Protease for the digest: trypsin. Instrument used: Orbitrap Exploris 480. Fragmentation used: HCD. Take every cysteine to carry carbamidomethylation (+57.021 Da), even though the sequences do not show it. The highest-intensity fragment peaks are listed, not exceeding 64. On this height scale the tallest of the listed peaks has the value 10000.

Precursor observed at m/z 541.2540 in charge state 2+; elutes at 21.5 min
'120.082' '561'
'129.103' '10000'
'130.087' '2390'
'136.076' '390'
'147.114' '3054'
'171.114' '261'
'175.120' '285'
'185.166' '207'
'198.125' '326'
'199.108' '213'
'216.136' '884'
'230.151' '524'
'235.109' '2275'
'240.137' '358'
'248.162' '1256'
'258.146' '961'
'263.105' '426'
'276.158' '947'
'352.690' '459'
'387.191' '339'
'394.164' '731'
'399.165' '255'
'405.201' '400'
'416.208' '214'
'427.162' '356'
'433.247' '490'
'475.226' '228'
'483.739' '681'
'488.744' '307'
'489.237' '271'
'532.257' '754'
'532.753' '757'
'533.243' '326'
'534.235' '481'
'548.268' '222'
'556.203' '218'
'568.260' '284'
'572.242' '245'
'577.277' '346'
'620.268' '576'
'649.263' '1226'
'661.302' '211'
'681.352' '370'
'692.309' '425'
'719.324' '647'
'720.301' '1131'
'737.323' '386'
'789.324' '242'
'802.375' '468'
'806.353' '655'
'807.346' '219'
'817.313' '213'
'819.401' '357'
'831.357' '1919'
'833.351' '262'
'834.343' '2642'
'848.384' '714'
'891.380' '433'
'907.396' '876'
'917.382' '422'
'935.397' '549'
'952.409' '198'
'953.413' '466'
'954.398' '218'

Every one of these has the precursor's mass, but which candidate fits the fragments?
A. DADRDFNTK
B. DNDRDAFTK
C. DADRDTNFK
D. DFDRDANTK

Answer: D

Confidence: 0.99
Fragment matches: 147.114 y1, 248.162 y2, 433.247 y4, 548.268 y5, 352.690 y6^2, 819.401 y7, 483.739 y8^2, 263.105 b2, 534.235 b4, 649.263 b5, 720.301 b6, 834.343 b7, 935.397 b8, 129.103 y1-H2O, 130.087 y1-NH3, 230.151 y2-H2O, 802.375 y7-NH3, 475.226 y8-NH3^2, 817.313 b7-NH3, 917.382 b8-H2O, 235.109 a2, 692.309 a6, 806.353 a7, 907.396 a8, 120.082 immonium F